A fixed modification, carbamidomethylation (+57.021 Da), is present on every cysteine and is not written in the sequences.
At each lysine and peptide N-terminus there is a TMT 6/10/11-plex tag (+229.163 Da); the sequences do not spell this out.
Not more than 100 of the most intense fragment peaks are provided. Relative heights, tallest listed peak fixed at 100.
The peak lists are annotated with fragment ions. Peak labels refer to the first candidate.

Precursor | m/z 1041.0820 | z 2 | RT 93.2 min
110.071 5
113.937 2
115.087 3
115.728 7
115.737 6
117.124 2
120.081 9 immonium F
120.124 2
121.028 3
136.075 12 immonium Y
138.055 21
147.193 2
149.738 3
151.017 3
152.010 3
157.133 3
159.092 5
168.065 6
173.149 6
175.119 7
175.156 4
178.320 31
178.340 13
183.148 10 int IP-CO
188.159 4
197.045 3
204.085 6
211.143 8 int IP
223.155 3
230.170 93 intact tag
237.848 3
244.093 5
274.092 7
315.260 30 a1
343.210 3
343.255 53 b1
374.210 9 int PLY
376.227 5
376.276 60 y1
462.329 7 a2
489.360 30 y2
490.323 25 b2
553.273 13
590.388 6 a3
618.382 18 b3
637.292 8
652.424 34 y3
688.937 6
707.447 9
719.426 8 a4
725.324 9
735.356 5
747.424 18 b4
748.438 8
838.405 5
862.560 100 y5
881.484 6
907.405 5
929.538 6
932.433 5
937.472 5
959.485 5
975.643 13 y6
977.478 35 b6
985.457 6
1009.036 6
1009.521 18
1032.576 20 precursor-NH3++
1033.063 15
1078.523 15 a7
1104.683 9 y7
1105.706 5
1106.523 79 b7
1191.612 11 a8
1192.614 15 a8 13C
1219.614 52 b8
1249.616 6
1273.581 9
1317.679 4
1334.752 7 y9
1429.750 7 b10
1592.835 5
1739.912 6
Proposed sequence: LFQEDDEIPLYLK
Posterior probability: 99%
Alternatives: nothing close
Modifications: only the fixed ones; Molecular formula: C92[13C]8H155N17[15N]2O28; Mass error: -0.2 ppm; Explained intensity: 69%; Protein match: Cytochrome c oxidase subunit 7A2, mitochondrial (COX7A2, P14406); Residues: 34-46; Organism: Homo sapiens

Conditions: Species sampled: Homo sapiens. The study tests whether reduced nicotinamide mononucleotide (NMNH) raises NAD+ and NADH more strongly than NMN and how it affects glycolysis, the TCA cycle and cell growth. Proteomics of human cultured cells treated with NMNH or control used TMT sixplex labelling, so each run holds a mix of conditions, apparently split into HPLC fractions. Experimental condition: material: cultured cells. Cleaved with trypsin. The mass spectrometer used was Orbitrap Fusion Lumos, with HCD as the fragmentation method.